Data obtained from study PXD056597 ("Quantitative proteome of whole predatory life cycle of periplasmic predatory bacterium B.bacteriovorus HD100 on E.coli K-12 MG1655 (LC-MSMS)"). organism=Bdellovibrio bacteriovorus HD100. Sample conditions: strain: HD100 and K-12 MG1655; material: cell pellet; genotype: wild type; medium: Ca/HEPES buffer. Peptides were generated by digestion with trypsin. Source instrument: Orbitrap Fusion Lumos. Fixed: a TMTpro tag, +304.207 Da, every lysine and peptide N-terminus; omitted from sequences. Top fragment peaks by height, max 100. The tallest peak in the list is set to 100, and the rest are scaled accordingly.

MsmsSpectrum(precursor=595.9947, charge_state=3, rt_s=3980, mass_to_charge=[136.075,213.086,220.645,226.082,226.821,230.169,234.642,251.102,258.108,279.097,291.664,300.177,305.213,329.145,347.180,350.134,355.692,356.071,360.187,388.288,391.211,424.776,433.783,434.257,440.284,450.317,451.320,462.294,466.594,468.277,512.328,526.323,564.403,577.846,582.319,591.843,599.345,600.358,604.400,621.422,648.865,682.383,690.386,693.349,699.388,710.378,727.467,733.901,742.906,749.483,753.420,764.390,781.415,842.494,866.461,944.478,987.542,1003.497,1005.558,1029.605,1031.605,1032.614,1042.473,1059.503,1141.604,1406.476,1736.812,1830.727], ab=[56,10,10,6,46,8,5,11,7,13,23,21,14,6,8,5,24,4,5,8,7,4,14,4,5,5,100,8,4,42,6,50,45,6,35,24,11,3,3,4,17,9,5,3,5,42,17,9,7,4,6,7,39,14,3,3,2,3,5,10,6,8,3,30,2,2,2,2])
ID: YNQAYDYLK
Confidence: 0.99
PTMs: only the fixed ones | Chemical formula: C71[13C]14H126N14[15N]4O23 | Calculated monoisotopic mass: 1784.9594 Da | Mass error: +1.6 ppm | Explained intensity: 54% | Cleavages seen: 8 of 8
Peak labels: Imm-Y 136.075 | int. YD-CO 251.102 | int. YD 279.097 | tag ion 305.213 | int. AYD 350.134 | a(1) 440.284 | y(1) 451.320 | b(1) 468.277 | y(2) 564.403 | b(2) 582.319 | a(3) 682.383 | b(3)-NH3 693.349 | b(3) 710.378 | y(3) 727.467 | a(4) 753.420 | b(4)-NH3 764.390 | b(4) 781.415 | y(4) 842.494 | b(5) 944.478 | y(5)-H2O 987.542 | y(5) 1005.558 | b(6)-NH3 1042.473 | b(6) 1059.503